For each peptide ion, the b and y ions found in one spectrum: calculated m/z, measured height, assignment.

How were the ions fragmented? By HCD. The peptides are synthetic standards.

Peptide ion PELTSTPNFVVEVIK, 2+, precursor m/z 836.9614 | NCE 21
147.1128 = 9 y1
227.1026 = 48 b2
260.1969 = 10 y2
340.1867 = 42 b3
359.2653 = 6 y3
441.2344 = 34 b4
488.3079 = 12 y4
528.2664 = 19 b5
587.3763 = 7 y5
629.3141 = 36 b6
686.4447 = 4 y6
723.9138 = 13 y13 2+
788.4351 = 4 y14 2+
1044.6088 = 100 y9
1145.6565 = 30 y10
1232.6885 = 32 y11
1333.7362 = 35 y12
1413.7261 = 5 b13
1446.8203 = 19 y13
1526.8101 = 5 b14

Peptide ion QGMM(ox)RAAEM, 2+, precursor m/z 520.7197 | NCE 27
150.0583 = 100 y1
186.0873 = 12 b2
279.1009 = 21 y2
317.1278 = 4 b3
350.1380 = 4 y3
381.6729 = 9 b7 2+
428.1797 = 4 y7 2+
446.1942 = 88 b8 2+
577.2762 = 21 y5
691.3015 = 7 b6
724.3116 = 28 y6
762.3386 = 27 b7
855.3522 = 17 y7
891.3812 = 47 b8
912.3736 = 24 y8

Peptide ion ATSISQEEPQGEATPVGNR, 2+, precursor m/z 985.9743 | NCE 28
173.0921 = 2 b2
175.1190 = 4 y1
260.1241 = 4 b3
289.1619 = 2 y2
346.1833 = 18 y3
373.2082 = 4 b4
445.2518 = 2 y4
460.2402 = 4 b5
542.3045 = 67 y5
563.2860 = 6 y11 2+
588.2988 = 4 b6
627.8073 = 1 y12 2+
643.3522 = 16 y6
714.3893 = 15 y7
717.3414 = 8 b7
756.3578 = 3 y14 2+
799.8739 = 4 y15 2+
843.4319 = 5 y8
846.3840 = 12 b8
856.4159 = 2 y16 2+
899.9319 = 1 y17 2+
900.4534 = 17 y9
943.4367 = 1 b9
1028.5120 = 4 y10
1071.4952 = 2 b10
1125.5647 = 100 y11
1128.5167 = 2 b11
1254.6073 = 25 y12
1257.5593 = 3 b12
1328.5964 = 3 b13
1383.6499 = 17 y13
1429.6442 = 6 b14
1511.7085 = 7 y14
1598.7405 = 17 y15
1625.7654 = 1 b16

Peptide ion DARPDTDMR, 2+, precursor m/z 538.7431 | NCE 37
175.1190 = 17 y1
187.0713 = 4 b2
306.1594 = 100 y2
343.1725 = 11 b3
367.6605 = 3 y6 2+
421.1864 = 1 y3
440.2252 = 5 b4
445.7111 = 1 y7 2+
481.2296 = 20 y8 2+
522.2341 = 8 y4
555.2521 = 12 b5
637.2610 = 2 y5
656.2998 = 23 b6
734.3138 = 20 y6
771.3268 = 42 b7
902.3672 = 2 b8

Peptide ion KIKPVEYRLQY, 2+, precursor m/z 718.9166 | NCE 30
182.0812 = 2 y1
242.1863 = 16 b2
310.1397 = 1 y2
370.2813 = 13 b3
467.3340 = 1 b4
534.2797 = 8 y8 2+
564.3504 = 1 b9 2+
566.4025 = 1 b5
579.3250 = 1 y4
598.3271 = 41 y9 2+
654.8691 = 1 y10 2+
695.4450 = 1 b6
742.3882 = 9 y5
858.5084 = 1 b7
871.4308 = 6 y6
970.4993 = 7 y7
1014.6095 = 1 b8
1067.5520 = 100 y8
1195.6470 = 13 y9
1308.7311 = 3 y10

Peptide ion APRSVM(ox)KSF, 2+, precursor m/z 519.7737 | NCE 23
166.0863 = 3 y1
253.1183 = 27 y2
325.1983 = 3 b3
329.6707 = 3 b6 2+
381.2133 = 9 y3
393.7182 = 52 b7 2+
435.7287 = 2 y7 2+
437.2342 = 100 b8 2+
484.2551 = 5 y8 2+
528.2487 = 2 y4
658.3341 = 30 b6
786.4291 = 33 b7

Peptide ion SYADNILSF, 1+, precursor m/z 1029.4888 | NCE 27
251.1026 = 10 b2
253.1183 = 5 y2
322.1397 = 10 b3
366.2024 = 3 y3
437.1667 = 14 b4
479.2864 = 2 y4
551.2096 = 37 b5
664.2937 = 100 b6
708.3563 = 1 y6
777.3777 = 21 b7
779.3934 = 1 y7
864.4098 = 9 b8

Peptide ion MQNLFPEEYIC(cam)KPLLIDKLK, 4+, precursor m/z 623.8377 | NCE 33
147.1128 = 28 y1
260.1064 = 68 b2
260.1969 = 23 y2
374.1493 = 91 b3
388.2918 = 24 y3
470.3155 = 21 y8 2+
487.2333 = 100 b4
501.9704 = 5 y12 3+
503.3188 = 26 y4
534.3630 = 11 y9 2+
614.3783 = 47 y10 2+
616.4028 = 36 y5
620.3497 = 65 y15 3+
634.3018 = 76 b5
669.3726 = 9 y16 3+
670.9203 = 31 y11 2+
729.4869 = 23 y6
731.3545 = 6 b6
752.4520 = 49 y12 2+
816.9733 = 60 y13 2+
842.5710 = 8 y7
881.4946 = 31 y14 2+
930.0210 = 67 y15 2+
939.6237 = 94 y8
1003.5552 = 11 y16 2+
1067.7188 = 10 y9
1227.7494 = 15 y10
1340.8334 = 6 y11

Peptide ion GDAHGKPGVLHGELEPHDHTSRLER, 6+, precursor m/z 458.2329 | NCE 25
173.0557 = 5 b2
175.1190 = 2 y1
244.0928 = 1 b3
283.6377 = 3 b6 2+
300.1666 = 4 y7 3+
330.6930 = 1 y5 2+
332.1641 = 1 b7 2+
338.5089 = 4 y8 3+
357.1894 = 5 b11 3+
360.6748 = 1 b8 2+
376.1966 = 2 b12 3+
381.1517 = 4 b4
381.2169 = 3 y6 2+
384.1953 = 6 y9 3+
410.2090 = 3 b9 2+
416.5462 = 100 y10 3+
419.2108 = 8 b13 3+
438.1732 = 2 b5
449.7463 = 23 y7 2+
456.9055 = 6 b14 3+
459.5604 = 1 y11 3+
466.7511 = 5 b10 2+
497.2551 = 6 y12 3+
499.9197 = 18 b15 3+
507.2598 = 17 y8 2+
535.2805 = 5 b11 2+
540.2692 = 3 y13 3+
559.2764 = 11 y14 3+
563.7913 = 1 b12 2+
566.2681 = 5 b6
575.7892 = 5 y9 2+
604.9627 = 3 y15 3+
616.2992 = 2 b18 3+
624.3156 = 10 y10 2+
628.3126 = 8 b13 2+
642.6574 = 1 y16 3+
684.8546 = 5 b14 2+
688.8369 = 1 y11 2+
694.6874 = 1 y18 3+
727.0383 = 1 y19 3+
745.3790 = 1 y12 2+
749.3759 = 1 b15 2+
797.9023 = 1 b16 2+
838.4109 = 1 y14 2+
932.4948 = 1 b10

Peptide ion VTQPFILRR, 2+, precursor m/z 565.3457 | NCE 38
175.1190 = 100 y1
201.1234 = 10 b2
329.1819 = 3 b3
352.7319 = 2 y5 2+
401.2583 = 34 y6 2+
444.3041 = 4 y3
465.2876 = 7 y7 2+
515.8115 = 20 y8 2+
557.3882 = 4 y4
704.4566 = 5 y5
801.5094 = 35 y6
929.5679 = 5 y7
1030.6156 = 2 y8

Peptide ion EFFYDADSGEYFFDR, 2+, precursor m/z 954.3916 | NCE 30
175.1190 = 25 y1
277.1183 = 86 b2
290.1459 = 9 y2
424.1867 = 30 b3
437.2143 = 21 y3
584.2827 = 24 y4
587.2500 = 2 b4
702.2770 = 2 b5
742.8019 = 3 y12 2+
747.3461 = 34 y5
773.3141 = 2 b6
876.3887 = 9 y6
888.3410 = 2 b7
933.4101 = 45 y7
1020.4421 = 84 y8
1135.4691 = 77 y9
1206.5062 = 77 y10
1321.5331 = 100 y11
1484.5964 = 57 y12
1631.6649 = 17 y13